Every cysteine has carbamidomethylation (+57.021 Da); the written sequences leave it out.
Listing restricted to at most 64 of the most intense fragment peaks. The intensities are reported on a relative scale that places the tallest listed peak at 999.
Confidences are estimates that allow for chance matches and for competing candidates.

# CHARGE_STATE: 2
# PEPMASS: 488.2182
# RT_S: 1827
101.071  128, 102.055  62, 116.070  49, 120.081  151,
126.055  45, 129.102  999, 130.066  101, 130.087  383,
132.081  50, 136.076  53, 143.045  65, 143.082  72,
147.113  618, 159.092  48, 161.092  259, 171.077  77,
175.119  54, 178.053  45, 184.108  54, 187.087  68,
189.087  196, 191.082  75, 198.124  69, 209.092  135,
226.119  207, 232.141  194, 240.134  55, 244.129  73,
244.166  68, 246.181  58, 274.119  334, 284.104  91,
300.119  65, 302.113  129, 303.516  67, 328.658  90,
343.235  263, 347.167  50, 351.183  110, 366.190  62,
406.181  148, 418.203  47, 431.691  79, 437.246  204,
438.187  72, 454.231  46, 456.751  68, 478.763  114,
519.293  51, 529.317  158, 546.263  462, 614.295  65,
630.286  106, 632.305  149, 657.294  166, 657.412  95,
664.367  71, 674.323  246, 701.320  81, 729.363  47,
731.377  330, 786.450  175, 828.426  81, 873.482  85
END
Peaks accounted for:
175.119,y(1)
232.141,y(2)
347.167,y(3)
418.203,y(4)
546.263,y(6)
674.323,y(7)
302.113,b(2)
657.294,y(7)-NH3
328.658,y(7)-H2O^2+
284.104,b(2)-H2O
274.119,a(2)
101.071,Q immonium
159.092,W immonium
Putative IDs: {"DWQGAADGR": "99%"}
Modifications: none
Molecular formula: C40H58N14O15
Calculated monoisotopic mass: 974.4206 Da
Explained intensity: 23%
Protein match: 5-methylthioadenosine/S-adenosylhomocysteine deaminase (mtaD, A0ABT6TFB0)
Precursor neutral mass: 974.422 Da
Order not shown by the fragments: D1-W2, G4-A5

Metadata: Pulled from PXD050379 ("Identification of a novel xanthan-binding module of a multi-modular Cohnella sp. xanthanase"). The sample comes from Cohnella sp. Recorded for this sample: strain: 56 VKM B-36720; genome: JAZDQE000000000; material: culture supernatant (secretome); extract: in-gel tryptic digest. The digesting enzyme was trypsin. Instrument and fragmentation method: Q Exactive HF, HCD.